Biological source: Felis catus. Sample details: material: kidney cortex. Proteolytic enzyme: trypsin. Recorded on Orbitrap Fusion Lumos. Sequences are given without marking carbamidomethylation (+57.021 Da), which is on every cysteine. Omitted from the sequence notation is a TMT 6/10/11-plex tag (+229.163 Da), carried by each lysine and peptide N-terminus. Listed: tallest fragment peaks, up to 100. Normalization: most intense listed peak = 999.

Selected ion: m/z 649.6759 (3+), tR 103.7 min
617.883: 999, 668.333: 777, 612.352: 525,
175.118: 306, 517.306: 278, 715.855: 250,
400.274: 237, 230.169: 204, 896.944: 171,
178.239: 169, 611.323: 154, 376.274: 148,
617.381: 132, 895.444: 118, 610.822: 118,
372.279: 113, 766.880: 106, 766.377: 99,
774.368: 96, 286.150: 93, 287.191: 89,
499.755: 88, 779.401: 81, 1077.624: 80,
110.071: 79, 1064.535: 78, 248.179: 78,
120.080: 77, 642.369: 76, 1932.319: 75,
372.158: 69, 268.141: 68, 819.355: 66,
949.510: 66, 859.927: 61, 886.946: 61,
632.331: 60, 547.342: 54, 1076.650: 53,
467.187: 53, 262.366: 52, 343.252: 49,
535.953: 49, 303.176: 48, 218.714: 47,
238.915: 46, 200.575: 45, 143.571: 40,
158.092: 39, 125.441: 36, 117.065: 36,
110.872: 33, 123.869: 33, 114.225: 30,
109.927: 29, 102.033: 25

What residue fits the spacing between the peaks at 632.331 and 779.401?
The match is phenylalanine (F): gap 147.070, residue mass 147.068.

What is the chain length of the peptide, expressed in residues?
15 residues.

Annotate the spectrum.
{"y11^2": 668.33, "b4": 612.35, "y1": 175.12, "y4": 517.31, "b11^2": 715.86, "b2": 400.27, "intact tag": 230.17, "y10^2 iso1": 611.32, "y10^2": 610.82, "a2": 372.28, "b12^2 iso1": 766.88, "b12^2": 766.38, "y13^2": 774.37, "y2-NH3": 286.15, "b1": 287.19, "b7^2": 499.76, "y6": 779.40, "y9": 1064.54, "imm. F": 120.08, "y8": 949.51, "b14^2": 886.95, "y5": 632.33, "y2": 303.18, "y1-NH3": 158.09}

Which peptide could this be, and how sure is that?
GIPDDRDGLFDTIQR - confident, 99%

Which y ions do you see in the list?
y1, y2, y4, y5, y6, y8, y9, y10, y11 and y13.

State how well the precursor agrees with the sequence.
The error is -0.1 ppm, given a calculated m/z of 649.6760.

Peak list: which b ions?
b1, b2, b4, b7, b11, b12 and b14.